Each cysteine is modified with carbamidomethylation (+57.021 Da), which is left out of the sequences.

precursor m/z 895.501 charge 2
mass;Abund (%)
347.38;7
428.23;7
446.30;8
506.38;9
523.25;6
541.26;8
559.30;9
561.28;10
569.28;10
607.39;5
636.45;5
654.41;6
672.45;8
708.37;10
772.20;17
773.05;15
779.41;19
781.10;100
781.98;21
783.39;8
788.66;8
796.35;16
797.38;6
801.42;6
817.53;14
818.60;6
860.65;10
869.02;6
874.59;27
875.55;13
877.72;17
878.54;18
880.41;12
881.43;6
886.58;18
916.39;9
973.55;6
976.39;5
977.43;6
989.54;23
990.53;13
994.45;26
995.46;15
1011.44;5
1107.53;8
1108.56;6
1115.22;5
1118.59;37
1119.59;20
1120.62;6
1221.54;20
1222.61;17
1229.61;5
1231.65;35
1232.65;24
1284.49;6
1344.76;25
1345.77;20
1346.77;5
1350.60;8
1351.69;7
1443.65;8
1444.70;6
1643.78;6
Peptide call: TGSTVIIEDGPLTFVIK
Probability correct: 0.99
Could also be: none
Elemental formula: C82H136N18O26 | Calculated monoisotopic mass: 1788.9873 Da | Explained intensity: 43% | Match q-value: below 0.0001 | Neutral mass: 1788.987 Da | Order not fixed by the main ion series: T1-V5, P11-L12, F14-I16
Identified fragments:
y10 1118.59
y11 1231.65
y8 874.59
y12 1344.76
y11 iso1 1232.65
y9 989.54
y12 iso1 1345.77
y10 iso1 1119.59
precursor-H2O²⁺ 886.58
y7 817.53
y8 iso1 875.55
y9 iso1 990.53
y4 506.38
b6 559.30
b9 916.39
b8-H2O 783.39
b5 446.30
b6-H2O 541.26
b7 672.45
b5-H2O 428.23
b7-H2O 654.41
y7 iso1 818.60
b16 1643.78
b8 801.42
b10 973.55
y5 607.39

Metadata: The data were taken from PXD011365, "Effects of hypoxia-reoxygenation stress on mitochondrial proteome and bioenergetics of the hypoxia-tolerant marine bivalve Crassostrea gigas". Sample: Magallana gigas. Sample conditions: material: gill mitochondria; extract: phosphoprotein-enriched mitochondrial proteins. Protein digestion was performed with trypsin. Fragment tolerance: 0.5 m/z.